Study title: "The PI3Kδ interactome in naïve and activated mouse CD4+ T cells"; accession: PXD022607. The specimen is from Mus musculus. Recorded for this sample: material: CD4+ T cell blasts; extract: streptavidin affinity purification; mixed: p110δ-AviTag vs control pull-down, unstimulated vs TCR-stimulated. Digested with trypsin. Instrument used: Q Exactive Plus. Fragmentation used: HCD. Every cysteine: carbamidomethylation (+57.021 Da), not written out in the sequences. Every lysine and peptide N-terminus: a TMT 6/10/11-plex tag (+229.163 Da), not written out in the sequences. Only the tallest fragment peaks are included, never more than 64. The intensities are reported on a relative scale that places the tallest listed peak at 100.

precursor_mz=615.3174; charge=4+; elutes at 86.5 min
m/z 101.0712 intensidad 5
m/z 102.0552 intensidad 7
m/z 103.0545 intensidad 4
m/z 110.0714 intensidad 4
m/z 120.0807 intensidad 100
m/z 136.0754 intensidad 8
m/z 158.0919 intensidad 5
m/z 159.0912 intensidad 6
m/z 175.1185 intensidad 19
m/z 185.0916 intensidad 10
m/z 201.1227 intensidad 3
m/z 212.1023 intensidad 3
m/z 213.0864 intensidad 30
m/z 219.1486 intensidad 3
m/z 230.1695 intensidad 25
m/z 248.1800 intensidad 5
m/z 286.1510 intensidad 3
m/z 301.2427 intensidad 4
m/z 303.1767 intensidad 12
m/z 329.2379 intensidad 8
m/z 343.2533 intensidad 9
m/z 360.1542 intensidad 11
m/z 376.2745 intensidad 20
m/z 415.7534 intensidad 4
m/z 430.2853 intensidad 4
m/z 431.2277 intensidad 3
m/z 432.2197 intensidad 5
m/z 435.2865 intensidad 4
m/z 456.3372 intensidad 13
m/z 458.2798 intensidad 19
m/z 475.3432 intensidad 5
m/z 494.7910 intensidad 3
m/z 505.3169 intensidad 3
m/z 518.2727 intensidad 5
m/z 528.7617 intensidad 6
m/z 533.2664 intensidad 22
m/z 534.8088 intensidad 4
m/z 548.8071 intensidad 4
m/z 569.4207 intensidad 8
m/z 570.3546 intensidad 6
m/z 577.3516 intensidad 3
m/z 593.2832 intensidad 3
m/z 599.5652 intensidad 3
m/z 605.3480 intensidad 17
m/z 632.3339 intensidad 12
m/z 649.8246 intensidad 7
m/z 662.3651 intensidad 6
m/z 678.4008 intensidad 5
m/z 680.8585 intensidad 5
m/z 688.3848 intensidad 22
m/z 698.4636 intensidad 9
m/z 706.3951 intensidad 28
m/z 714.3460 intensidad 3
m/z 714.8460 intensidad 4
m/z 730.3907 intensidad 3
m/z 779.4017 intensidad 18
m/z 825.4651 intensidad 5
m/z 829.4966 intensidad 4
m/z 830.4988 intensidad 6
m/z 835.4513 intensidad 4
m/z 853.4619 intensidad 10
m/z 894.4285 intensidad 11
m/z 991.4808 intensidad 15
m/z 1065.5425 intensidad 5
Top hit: LLLEAM[Oxidation]DELEVAFNNTNVR with a sodium ion in place of a proton (+21.982 Da); the site is not settled
Estimated confidence: 40%
Ion assignments: immonium E 102.0552; immonium F 120.0807; y1-NH3 158.0919; y1 175.1185; whole tag 230.1695; b1 343.2533; internal VAFN 432.2197; b2 456.3372; b3 569.4207; y10++ 593.2832; y11++ 649.8246; b4 698.4636; y12++ 714.3460; y12++ isotope 714.8460